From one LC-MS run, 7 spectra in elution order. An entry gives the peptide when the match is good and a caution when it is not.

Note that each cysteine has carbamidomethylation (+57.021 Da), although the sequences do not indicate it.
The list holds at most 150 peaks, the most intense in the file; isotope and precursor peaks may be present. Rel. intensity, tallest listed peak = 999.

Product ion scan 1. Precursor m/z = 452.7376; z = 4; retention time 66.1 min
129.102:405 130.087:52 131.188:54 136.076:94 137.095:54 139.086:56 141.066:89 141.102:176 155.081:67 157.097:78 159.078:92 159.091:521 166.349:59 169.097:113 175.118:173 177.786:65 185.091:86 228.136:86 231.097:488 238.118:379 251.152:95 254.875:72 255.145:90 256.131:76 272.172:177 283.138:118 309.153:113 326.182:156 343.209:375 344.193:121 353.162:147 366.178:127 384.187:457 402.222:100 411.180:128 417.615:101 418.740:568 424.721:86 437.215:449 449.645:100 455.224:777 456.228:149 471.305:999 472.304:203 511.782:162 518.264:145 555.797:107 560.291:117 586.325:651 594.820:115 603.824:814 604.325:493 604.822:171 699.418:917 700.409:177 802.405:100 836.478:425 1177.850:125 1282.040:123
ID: APGTQFPSWHLDKAPR
Confidence in the match: near certain
Chemical formula: C83H122N24O22 | Explained intensity: 77%
Annotation: 175.118 -> y_1, 272.172 -> y_2, 343.209 -> y_3, 471.305 -> y_4, 586.325 -> y_5, 699.418 -> y_6, 836.478 -> y_7, 418.740 -> y_7²⁺, 511.782 -> y_8²⁺, 603.824 -> y_10²⁺, 169.097 -> b_2, 455.224 -> b_5, 255.145 -> y_2-NH3, 326.182 -> y_3-NH3, 594.820 -> y_10-H2O²⁺, 309.153 -> b_4-H2O, 437.215 -> b_5-H2O, 141.102 -> a_2, 141.066 -> int. GT-H2O, 155.081 -> int. PG, 157.097 -> int. PS-CO, 159.078 -> int. GT, 185.091 -> int. PS, 238.118 -> int. PGT-H2O, 251.152 -> int. HL, 256.131 -> int. PGT, 366.178 -> int. HLD, 384.187 -> int. PGTQ, 411.180 -> int. SWH, 159.091 -> imm. W, 456.228 -> b_5 iso1, 472.304 -> y_4 iso1, 604.325 -> y_10²⁺ iso1, 604.822 -> y_10²⁺ iso2

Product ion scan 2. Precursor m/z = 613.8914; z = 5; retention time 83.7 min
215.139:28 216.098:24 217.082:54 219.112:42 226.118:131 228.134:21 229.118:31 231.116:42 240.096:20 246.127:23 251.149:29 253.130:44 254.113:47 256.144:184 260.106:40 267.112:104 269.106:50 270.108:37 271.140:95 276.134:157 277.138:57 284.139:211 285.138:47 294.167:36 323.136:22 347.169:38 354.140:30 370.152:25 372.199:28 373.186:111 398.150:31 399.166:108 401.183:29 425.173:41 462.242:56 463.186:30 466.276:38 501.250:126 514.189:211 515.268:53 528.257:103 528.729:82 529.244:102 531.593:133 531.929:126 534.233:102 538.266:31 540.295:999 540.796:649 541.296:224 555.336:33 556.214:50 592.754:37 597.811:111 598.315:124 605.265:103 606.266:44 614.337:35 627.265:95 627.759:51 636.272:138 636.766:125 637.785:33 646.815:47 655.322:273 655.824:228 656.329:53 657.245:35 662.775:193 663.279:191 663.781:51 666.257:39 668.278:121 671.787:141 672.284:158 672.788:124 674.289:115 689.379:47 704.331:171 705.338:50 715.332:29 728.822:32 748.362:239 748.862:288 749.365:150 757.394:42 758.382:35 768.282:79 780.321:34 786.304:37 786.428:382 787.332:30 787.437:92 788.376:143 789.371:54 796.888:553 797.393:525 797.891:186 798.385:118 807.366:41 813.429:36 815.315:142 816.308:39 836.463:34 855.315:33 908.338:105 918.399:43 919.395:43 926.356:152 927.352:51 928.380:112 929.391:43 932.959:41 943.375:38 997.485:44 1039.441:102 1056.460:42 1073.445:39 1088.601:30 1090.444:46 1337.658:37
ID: QAAFQMQMHESALPWDDHRPQVTWR
Confidence in the match: very likely
Chemical formula: C135H197N41O38S2 | Explained intensity: 67%
Annotation: 462.242 -> y_3, 689.379 -> y_5, 786.428 -> y_6, 540.295 -> y_8²⁺, 597.811 -> y_9²⁺, 655.322 -> y_10²⁺, 748.362 -> y_11²⁺, 796.888 -> y_12²⁺, 531.593 -> y_12³⁺, 271.140 -> b_3, 646.815 -> y_10-NH3²⁺, 788.376 -> y_12-NH3²⁺, 253.130 -> b_3-H2O, 254.113 -> b_3-NH3, 401.183 -> b_4-NH3, 528.257 -> b_5-H2O, 529.244 -> b_5-NH3, 918.399 -> b_8-H2O, 528.729 -> b_9-NH3²⁺, 592.754 -> b_10-H2O²⁺, 636.272 -> b_11-H2O²⁺, 636.766 -> b_11-NH3²⁺, 671.787 -> b_12-H2O²⁺, 672.284 -> b_12-NH3²⁺, 728.822 -> b_13-NH3²⁺, 217.082 -> int. ES, 219.112 -> int. AF, 226.118 -> int. PQ, 228.134 -> int. QV, 256.144 -> int. PW-CO, 260.106 -> int. QM, 269.106 -> int. MH, 276.134 -> int. FQ, 284.139 -> int. PW, 294.167 -> int. HR, 347.169 -> int. AFQ, 354.140 -> int. HES, 398.150 -> int. MHE, 399.166 -> int. PWD, 514.189 -> int. PWDD, 277.138 -> int. FQ iso1, 531.929 -> y_12³⁺ iso1, 540.796 -> y_8²⁺ iso1, 541.296 -> y_8²⁺ iso2, 598.315 -> y_9²⁺ iso1, 655.824 -> y_10²⁺ iso1, 656.329 -> y_10²⁺ iso2, 672.788 -> b_12-NH3²⁺ iso1, 748.862 -> y_11²⁺ iso1, 749.365 -> y_11²⁺ iso2, 787.437 -> y_6 iso1, 797.393 -> y_12²⁺ iso1, 797.891 -> y_12²⁺ iso2, 919.395 -> b_8-H2O iso1

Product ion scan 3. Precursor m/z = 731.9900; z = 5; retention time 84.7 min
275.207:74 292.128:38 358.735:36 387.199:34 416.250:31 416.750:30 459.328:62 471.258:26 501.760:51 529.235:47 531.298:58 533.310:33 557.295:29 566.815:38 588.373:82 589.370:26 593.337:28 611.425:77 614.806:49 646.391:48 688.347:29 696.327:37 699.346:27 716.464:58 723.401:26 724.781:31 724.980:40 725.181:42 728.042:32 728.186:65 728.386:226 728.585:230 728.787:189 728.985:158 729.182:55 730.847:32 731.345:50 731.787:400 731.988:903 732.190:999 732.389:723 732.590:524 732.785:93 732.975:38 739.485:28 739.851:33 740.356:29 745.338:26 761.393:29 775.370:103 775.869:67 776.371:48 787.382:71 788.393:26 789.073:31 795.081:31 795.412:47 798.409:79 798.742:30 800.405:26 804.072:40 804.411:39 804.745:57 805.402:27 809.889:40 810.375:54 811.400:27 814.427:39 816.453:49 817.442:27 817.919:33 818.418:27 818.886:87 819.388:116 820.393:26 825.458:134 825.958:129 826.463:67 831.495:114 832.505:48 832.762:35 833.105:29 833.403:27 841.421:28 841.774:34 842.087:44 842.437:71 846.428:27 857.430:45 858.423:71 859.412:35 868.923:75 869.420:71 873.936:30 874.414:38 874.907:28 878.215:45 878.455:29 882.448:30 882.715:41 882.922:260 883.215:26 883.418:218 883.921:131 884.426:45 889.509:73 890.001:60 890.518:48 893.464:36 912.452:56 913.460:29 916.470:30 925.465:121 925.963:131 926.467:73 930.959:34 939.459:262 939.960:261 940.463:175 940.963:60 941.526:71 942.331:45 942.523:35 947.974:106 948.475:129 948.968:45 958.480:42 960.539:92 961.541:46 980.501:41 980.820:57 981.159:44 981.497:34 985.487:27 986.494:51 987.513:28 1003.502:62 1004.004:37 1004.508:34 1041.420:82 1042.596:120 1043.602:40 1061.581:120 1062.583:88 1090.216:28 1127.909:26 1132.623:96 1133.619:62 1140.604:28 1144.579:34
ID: NREELGFRPEYSASQLKGFSLLATEDKEALKK isolated at M+1
Confidence in the match: very likely
Chemical formula: C162H260N44O52 | Explained intensity: 66%
Annotation: 275.207 -> y_2, 459.328 -> y_4, 588.373 -> y_5, 716.464 -> y_6, 358.735 -> y_6²⁺, 831.495 -> y_7, 416.250 -> y_7²⁺, 960.539 -> y_8, 1061.581 -> y_9, 531.298 -> y_9²⁺, 1132.623 -> y_10, 566.815 -> y_10²⁺, 723.401 -> y_13²⁺, 825.458 -> y_15²⁺, 889.509 -> y_16²⁺, 593.337 -> y_16³⁺, 529.235 -> b_4, 699.346 -> b_6, 501.760 -> b_8²⁺, 614.806 -> b_10²⁺, 696.327 -> b_11²⁺, 739.851 -> b_12²⁺, 775.370 -> b_13²⁺, 818.886 -> b_14²⁺, 882.922 -> b_15²⁺, 939.459 -> b_16²⁺, 1003.502 -> b_17²⁺, 688.347 -> b_18³⁺, 804.072 -> b_21³⁺, 841.774 -> b_22³⁺, 980.501 -> b_26³⁺, 816.453 -> y_15-H2O²⁺, 985.487 -> b_8-NH3, 809.889 -> b_14-H2O²⁺, 810.375 -> b_14-NH3²⁺, 874.414 -> b_15-NH3²⁺, 930.959 -> b_16-NH3²⁺, 728.186 -> precursor-H2O⁵⁺, 728.386 -> precursor-NH3⁵⁺, 731.787 -> precursor⁵⁺, 292.128 -> int. GFS, 416.750 -> y_7²⁺ iso1, 728.585 -> precursor-NH3⁵⁺ iso1, 728.787 -> precursor-NH3⁵⁺ iso2, 728.985 -> precursor-NH3⁵⁺ iso3, 731.988 -> precursor⁵⁺ iso1, 732.190 -> precursor⁵⁺ iso2, 732.389 -> precursor⁵⁺ iso3, 740.356 -> b_12²⁺ iso1, 775.869 -> b_13²⁺ iso1, 776.371 -> b_13²⁺ iso2, 804.411 -> b_21³⁺ iso1, 804.745 -> b_21³⁺ iso2, 819.388 -> b_14²⁺ iso1, 825.958 -> y_15²⁺ iso1, 826.463 -> y_15²⁺ iso2, 832.505 -> y_7 iso1, 883.418 -> b_15²⁺ iso1, 883.921 -> b_15²⁺ iso2, 884.426 -> b_15²⁺ iso3, 939.960 -> b_16²⁺ iso1, 940.463 -> b_16²⁺ iso2, 940.963 -> b_16²⁺ iso3, 961.541 -> y_8 iso1, 986.494 -> b_8-NH3 iso1, 1004.004 -> b_17²⁺ iso1, 1004.508 -> b_17²⁺ iso2, 1062.583 -> y_9 iso1, 1133.619 -> y_10 iso1

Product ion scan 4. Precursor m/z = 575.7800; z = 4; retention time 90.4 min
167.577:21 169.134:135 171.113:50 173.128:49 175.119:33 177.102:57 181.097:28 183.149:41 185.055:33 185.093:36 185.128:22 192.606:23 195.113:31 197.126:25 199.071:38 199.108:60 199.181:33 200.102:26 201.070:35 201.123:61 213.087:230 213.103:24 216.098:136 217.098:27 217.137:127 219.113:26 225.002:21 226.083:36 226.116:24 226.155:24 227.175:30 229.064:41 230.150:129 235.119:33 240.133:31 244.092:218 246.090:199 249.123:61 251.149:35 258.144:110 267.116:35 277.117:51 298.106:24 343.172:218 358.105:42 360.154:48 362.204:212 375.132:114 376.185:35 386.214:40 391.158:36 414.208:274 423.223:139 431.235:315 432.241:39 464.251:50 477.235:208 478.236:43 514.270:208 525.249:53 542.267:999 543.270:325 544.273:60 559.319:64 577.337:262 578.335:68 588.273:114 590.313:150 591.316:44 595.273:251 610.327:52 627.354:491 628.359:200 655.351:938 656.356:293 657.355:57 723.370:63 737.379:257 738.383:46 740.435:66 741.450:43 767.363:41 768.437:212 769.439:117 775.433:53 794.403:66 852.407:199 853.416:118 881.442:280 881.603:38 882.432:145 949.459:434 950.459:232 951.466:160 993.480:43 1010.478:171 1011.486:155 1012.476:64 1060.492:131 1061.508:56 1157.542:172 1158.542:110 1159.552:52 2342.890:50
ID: RGEAQLLMNEFESAKGDFEK isolated at M+1
Confidence in the match: likely
Alternative assignments: RGEAQLLMN[Deamidated]EFESAKGDFEK, long shot
Annotation under the best match: 423.223 -> y_3, 595.273 -> y_5, 723.370 -> y_6, 794.403 -> y_7, 881.442 -> y_8, 1010.478 -> y_9, 1157.542 -> y_10, 343.172 -> b_3, 414.208 -> b_4, 542.267 -> b_5, 655.351 -> b_6, 768.437 -> b_7, 1012.476 -> b_18²⁺, 258.144 -> y_2-H2O, 525.249 -> b_5-NH3, 386.214 -> a_4, 514.270 -> a_5, 627.354 -> a_6, 740.435 -> a_7, 375.132 -> int. MNE, 391.158 -> int. NEF, 543.270 -> b_5 iso1, 544.273 -> b_5 iso2, 628.359 -> a_6 iso1, 656.356 -> b_6 iso1, 657.355 -> b_6 iso2, 769.439 -> b_7 iso1, 1011.486 -> y_9 iso1, 1158.542 -> y_10 iso1, 1159.552 -> y_10 iso2

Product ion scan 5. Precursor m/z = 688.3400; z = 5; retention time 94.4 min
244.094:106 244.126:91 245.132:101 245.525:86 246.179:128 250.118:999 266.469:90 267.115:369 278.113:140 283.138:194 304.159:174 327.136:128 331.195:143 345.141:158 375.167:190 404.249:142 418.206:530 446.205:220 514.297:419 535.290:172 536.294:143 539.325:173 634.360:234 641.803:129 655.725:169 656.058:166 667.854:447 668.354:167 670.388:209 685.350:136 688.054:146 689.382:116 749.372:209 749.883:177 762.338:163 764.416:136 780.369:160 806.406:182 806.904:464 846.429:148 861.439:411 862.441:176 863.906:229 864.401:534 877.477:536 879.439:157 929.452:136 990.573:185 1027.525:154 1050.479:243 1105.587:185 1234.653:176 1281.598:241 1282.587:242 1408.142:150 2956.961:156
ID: APNYPTEGNHRVEFNVNYTQDLDKVMSAVK isolated at M+1
Confidence in the match: very likely
Chemical formula: C150H230N42O49S | Explained intensity: 42%
Annotation: 246.179 -> y_2, 404.249 -> y_4, 535.290 -> y_5, 634.360 -> y_6, 877.477 -> y_8, 990.573 -> y_9, 1105.587 -> y_10, 667.854 -> y_12²⁺, 749.372 -> y_13²⁺, 806.406 -> y_14²⁺, 283.138 -> b_3, 446.205 -> b_4, 863.906 -> b_15²⁺, 418.206 -> a_4, 345.141 -> int. TQD, 375.167 -> int. PNY, 536.294 -> y_5 iso1, 668.354 -> y_12²⁺ iso1, 806.904 -> y_14²⁺ iso1, 864.401 -> b_15²⁺ iso1

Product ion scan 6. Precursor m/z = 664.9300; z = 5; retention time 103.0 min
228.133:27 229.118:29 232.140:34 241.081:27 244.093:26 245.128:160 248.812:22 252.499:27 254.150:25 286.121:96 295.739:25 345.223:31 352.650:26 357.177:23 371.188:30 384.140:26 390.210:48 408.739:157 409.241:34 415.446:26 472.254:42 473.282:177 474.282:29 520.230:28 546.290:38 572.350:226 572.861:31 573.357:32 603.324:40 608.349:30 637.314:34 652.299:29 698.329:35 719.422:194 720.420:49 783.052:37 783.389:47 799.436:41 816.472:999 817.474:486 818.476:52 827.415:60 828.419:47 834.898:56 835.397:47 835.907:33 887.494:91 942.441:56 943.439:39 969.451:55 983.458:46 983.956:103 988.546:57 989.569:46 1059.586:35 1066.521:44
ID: NFDREIGHKNPSAMAVESFMATAPFVQIGR
Confidence in the match: very likely
Chemical formula: C146H226N42O43S2 | Explained intensity: 73%
Annotation: 232.140 -> y_2, 345.223 -> y_3, 473.282 -> y_4, 572.350 -> y_5, 719.422 -> y_6, 816.472 -> y_7, 408.739 -> y_7²⁺, 988.546 -> y_9, 1059.586 -> y_10, 969.451 -> b_8, 834.898 -> b_15²⁺, 799.436 -> y_7-NH3, 983.458 -> b_18-H2O²⁺, 983.956 -> b_18-NH3²⁺, 228.133 -> int. VQ, 229.118 -> int. VE, 245.128 -> int. PF, 472.254 -> int. PFVQ, 409.241 -> y_7²⁺ iso1, 474.282 -> y_4 iso1, 573.357 -> y_5 iso1, 720.420 -> y_6 iso1, 817.474 -> y_7 iso1, 818.476 -> y_7 iso2, 835.397 -> b_15²⁺ iso1

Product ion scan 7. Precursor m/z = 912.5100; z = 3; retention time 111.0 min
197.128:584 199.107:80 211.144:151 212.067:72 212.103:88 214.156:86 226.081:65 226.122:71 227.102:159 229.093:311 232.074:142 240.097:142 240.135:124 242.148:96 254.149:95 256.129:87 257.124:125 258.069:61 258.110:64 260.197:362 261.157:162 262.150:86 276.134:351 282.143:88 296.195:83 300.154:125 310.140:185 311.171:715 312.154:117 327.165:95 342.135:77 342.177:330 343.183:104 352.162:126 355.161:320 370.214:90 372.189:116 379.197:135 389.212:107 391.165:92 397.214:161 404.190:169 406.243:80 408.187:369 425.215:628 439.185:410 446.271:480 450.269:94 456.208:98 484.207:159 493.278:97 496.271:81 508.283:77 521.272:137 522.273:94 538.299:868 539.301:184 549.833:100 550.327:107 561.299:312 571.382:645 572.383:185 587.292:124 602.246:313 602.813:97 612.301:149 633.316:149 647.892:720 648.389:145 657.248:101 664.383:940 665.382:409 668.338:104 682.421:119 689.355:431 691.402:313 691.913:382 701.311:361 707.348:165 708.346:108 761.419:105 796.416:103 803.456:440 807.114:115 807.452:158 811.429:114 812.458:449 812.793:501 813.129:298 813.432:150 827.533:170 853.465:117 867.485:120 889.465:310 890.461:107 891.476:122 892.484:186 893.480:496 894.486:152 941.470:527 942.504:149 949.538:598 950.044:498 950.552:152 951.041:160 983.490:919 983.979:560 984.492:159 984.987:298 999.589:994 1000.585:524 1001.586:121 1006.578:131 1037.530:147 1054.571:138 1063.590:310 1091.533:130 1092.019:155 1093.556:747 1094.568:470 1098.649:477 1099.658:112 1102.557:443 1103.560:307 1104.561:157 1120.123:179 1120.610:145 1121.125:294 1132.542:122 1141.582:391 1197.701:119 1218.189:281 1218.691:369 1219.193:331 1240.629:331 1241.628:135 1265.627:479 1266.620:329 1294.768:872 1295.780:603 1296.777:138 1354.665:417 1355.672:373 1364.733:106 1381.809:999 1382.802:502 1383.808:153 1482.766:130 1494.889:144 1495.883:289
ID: EGLPVNNIFQQISPVVGDKQPTILK isolated at M+1
Confidence in the match: very likely
Chemical formula: C124H204N32O37 | Explained intensity: 46%
Annotation: 260.197 -> y_2, 571.382 -> y_5, 827.533 -> y_7, 999.589 -> y_9, 1098.649 -> y_10, 549.833 -> y_10²⁺, 1197.701 -> y_11, 1294.768 -> y_12, 647.892 -> y_12²⁺, 1381.809 -> y_13, 691.402 -> y_13²⁺, 1494.889 -> y_14, 949.538 -> y_17²⁺, 1120.123 -> y_20²⁺, 1218.189 -> y_22²⁺, 812.458 -> y_22³⁺, 300.154 -> b_3, 397.214 -> b_4, 496.271 -> b_5, 1240.629 -> b_11, 682.421 -> y_6-NH3, 803.456 -> y_15-NH3²⁺, 867.485 -> y_16-NH3²⁺, 1054.571 -> y_19-NH3²⁺, 282.143 -> b_3-H2O, 379.197 -> b_4-H2O, 707.348 -> b_7-NH3, 296.195 -> int. PVV, 311.171 -> int. PVN, 327.165 -> int. QPT, 342.177 -> int. NNI, 372.189 -> int. DKQ, 404.190 -> int. FQQ, 425.215 -> int. PVNN, 538.299 -> int. PVNNI, 343.183 -> int. NNI iso1, 539.301 -> int. PVNNI iso1, 572.383 -> y_5 iso1, 648.389 -> y_12²⁺ iso1, 708.346 -> b_7-NH3 iso1, 812.793 -> y_22³⁺ iso1, 813.129 -> y_22³⁺ iso2, 950.044 -> y_17²⁺ iso1, 950.552 -> y_17²⁺ iso2, 1000.585 -> y_9 iso1, 1001.586 -> y_9 iso2, 1099.658 -> y_10 iso1, 1218.691 -> y_22²⁺ iso1, 1219.193 -> y_22²⁺ iso2, 1241.628 -> b_11 iso1, 1295.780 -> y_12 iso1, 1296.777 -> y_12 iso2, 1382.802 -> y_13 iso1, 1383.808 -> y_13 iso2, 1495.883 -> y_14 iso1

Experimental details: The sample under study is from Homo sapiens. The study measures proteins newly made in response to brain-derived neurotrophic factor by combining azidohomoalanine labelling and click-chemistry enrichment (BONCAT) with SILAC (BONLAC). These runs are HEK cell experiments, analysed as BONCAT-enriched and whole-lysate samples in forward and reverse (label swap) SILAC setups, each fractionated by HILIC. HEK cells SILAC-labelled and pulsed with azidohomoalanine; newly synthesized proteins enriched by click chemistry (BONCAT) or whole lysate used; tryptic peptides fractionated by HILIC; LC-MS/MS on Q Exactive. The sample: material: cultured cells; fraction: HILIC fraction 14. Digestion protease: trypsin. Ion dissociation was performed by HCD.